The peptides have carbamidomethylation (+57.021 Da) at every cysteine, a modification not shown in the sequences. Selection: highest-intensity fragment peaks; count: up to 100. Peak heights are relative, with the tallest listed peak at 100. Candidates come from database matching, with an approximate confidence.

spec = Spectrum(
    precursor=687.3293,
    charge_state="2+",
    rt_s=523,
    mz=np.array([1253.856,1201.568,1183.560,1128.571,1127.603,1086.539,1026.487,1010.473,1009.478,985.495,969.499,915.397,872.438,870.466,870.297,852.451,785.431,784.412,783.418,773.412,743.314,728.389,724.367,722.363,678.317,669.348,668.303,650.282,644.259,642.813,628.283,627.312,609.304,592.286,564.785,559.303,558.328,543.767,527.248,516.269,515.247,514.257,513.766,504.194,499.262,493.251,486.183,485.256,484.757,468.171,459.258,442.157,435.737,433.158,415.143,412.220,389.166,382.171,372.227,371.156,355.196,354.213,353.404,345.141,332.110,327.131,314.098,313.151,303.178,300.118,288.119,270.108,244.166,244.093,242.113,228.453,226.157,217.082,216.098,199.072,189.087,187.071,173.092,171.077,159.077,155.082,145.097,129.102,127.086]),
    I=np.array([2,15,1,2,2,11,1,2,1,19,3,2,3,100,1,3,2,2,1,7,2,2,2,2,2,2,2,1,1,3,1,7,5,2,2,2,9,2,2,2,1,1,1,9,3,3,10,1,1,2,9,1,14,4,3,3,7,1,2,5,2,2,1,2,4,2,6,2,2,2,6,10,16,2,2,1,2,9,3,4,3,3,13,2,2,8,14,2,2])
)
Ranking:
1. ATDTDPSQVSQPK, 99%
Intensity explained: 79% | Bond coverage: 9 of 12 | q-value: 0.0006 | From protein: EMILIN-2 (Emilin2, F1LXD8) | Species: Rattus norvegicus | Residues the ladder does not order: A1-T2, S7-Q8, P12-K13
Assignments: y1-18 at 129.102, a2 at 145.097, b2-18 at 155.082, b2 at 173.092, internal TD-28 at 189.087, internal TD-18 at 199.072, internal SQ at 216.098, internal TD at 217.082, y2-18 at 226.157, y2 at 244.166, b3-18 at 270.108, b3 at 288.119, internal DPS at 300.118, internal PSQ at 313.151, internal DTD-18 at 314.098, internal DTD at 332.110, y3-18 at 354.213, y3-17 at 355.196, b4-18 at 371.156, y3 at 372.227, b4 at 389.166, internal PSQV at 412.220, internal TDTD at 433.158, y8^2+ at 435.737, y4 at 459.258, b5-18 at 486.183, y9^2+ at 493.251, b5 at 504.194, y5 at 558.328, y11-18^2+ at 592.286, internal PSQVSQ at 627.312, y7 at 773.412, y8-18 at 852.451, y8 at 870.466, b9 at 915.397, y9 at 985.495, y10 at 1086.539, y11-18 at 1183.560, y11 at 1201.568

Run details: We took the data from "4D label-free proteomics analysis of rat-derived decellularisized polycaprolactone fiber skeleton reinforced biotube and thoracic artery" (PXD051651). The analysed material came from Rattus norvegicus. Recorded for this sample: material: decellularized polycaprolactone fiber reinforced biotube. Enzyme used for proteolysis: trypsin. Data were collected with HCD fragmentation on Orbitrap Fusion.